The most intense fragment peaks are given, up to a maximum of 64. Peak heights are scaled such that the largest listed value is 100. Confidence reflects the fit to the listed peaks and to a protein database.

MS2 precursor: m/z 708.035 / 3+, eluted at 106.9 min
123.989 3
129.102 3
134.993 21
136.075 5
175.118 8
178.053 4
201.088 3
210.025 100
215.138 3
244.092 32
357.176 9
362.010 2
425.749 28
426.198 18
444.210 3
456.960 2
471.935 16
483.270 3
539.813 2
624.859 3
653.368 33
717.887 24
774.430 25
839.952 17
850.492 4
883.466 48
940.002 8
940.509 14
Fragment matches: [(175.118, "y1+"), (850.492, "y7+"), (425.749, "y7++"), (624.859, "y11++"), (653.368, "y12++"), (717.887, "y13++"), (774.430, "y14++"), (839.952, "y15++"), (883.466, "y16++"), (940.002, "y17++"), (244.092, "b2+"), (357.176, "b3+"), (444.210, "b4+"), (426.198, "b4-H2O+"), (136.075, "imm. Y"), (940.509, "y17++ M+1")]
Peptide: (+43.01)-AEISMLEGAVLDIRYGVSR
Confidence in the match: probable
Alternative assignments: none
PTMs: carbamylation on the N-terminus | Molecular formula: C91H152N26O30S | Share of listed intensity explained: 63% | Bonds covered: 9 of 18 | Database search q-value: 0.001 | Source protein: Glutathione S-transferase class-mu 26 kDa isozyme (P08515) | Protein positions: 90-108 | Observed mass: 2121.083 Da | Order taken from the database: A1-E2, A9-D12, I13-S18

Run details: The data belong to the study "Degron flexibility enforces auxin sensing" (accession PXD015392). The analysed material came from Arabidopsis thaliana. The protease used was trypsin. Analysis was carried out on Q Exactive Plus.